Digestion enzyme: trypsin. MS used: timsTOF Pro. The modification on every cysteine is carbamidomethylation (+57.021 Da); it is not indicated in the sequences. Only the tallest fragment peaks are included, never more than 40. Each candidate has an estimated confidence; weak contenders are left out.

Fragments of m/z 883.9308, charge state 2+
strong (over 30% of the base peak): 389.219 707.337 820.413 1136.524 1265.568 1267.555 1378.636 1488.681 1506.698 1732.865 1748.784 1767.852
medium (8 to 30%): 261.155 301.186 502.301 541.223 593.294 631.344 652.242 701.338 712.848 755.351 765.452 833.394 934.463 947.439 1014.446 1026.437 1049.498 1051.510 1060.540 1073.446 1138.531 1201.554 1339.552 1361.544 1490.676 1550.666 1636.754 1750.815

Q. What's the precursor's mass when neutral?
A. Multiplying (m/z − 1.00728) by 2 gives a neutral mass of 1765.847 Da.

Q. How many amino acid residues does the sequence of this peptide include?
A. Its length is 15 residues.

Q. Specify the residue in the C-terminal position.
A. K = lysine.

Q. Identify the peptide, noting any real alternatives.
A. FIQIESDNLNEVM[Oxidation]AK (very strong, 99%)

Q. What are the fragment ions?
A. 1506.698 = y13, 1136.524 = y10, 1265.568 = y11, 1488.681 = y13-H2O, 389.219 = b3, 1378.636 = y12, 707.337 = y6, 820.413 = y7, 1049.498 = y9, 631.344 = b5, 502.301 = b4, 833.394 = b7, 593.294 = y5, 934.463 = y8, 301.186 = y3-CH4SO, 701.338 = b6-NH3, 261.155 = b2, 947.439 = b8, 1060.540 = b9

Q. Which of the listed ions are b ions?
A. b2, b3, b4, b5, b7, b8 and b9.

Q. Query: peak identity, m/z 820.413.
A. Ion: y7. m/z: 820.413. Corresponds to the last 7 residues (LNEVMAK), charge 1+.

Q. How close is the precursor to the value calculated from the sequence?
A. Against the calculated m/z of 883.9351, the error is -4.9 ppm.